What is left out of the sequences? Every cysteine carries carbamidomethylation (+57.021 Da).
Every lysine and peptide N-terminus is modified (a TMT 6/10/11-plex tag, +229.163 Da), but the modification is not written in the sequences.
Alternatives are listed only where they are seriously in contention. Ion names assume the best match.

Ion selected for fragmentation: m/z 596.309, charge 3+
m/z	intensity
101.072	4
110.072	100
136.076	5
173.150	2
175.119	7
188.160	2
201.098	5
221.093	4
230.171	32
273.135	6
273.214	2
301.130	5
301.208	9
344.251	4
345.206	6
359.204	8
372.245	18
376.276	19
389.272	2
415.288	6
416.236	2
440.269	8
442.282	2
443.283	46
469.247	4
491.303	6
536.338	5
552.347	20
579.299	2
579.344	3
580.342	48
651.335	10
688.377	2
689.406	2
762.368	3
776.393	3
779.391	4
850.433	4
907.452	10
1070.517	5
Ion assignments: 101.072 [imm Q], 110.072 [imm H], 136.076 [imm Y], 221.093 [internal YG], 230.171 [tag ion], 273.135 [internal HY-CO], 273.214 [a1], 301.130 [internal HY], 301.208 [b1], 344.251 [a2], 359.204 [b5++], 372.245 [b2], 376.276 [y1], 415.288 [a3], 443.283 [b3], 469.247 [b7++], 491.303 [y2], 552.347 [a4], 580.342 [b4], 651.335 [y3], 762.368 [y4-NH3], 779.391 [y4], 850.433 [y5], 907.452 [y6], 1070.517 [y7]
Proposed peptides:
- AAAHHYGAQCDK: 0.99
Modified residues: only the fixed ones
Bonds covered: 11 of 11
Protein: NADH dehydrogenase [ubiquinone] 1 alpha subcomplex subunit 8 (Ndufa8, Q9DCJ5)
Organism: Mus musculus

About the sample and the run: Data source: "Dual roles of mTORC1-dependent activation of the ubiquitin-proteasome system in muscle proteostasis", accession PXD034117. Sample species: Mus musculus. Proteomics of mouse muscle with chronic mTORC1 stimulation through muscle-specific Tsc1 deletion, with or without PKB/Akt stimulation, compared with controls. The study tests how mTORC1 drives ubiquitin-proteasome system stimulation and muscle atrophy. Sample conditions: material: skeletal muscle. Cleavage enzyme: trypsin. Analysis was carried out on Q Exactive HF.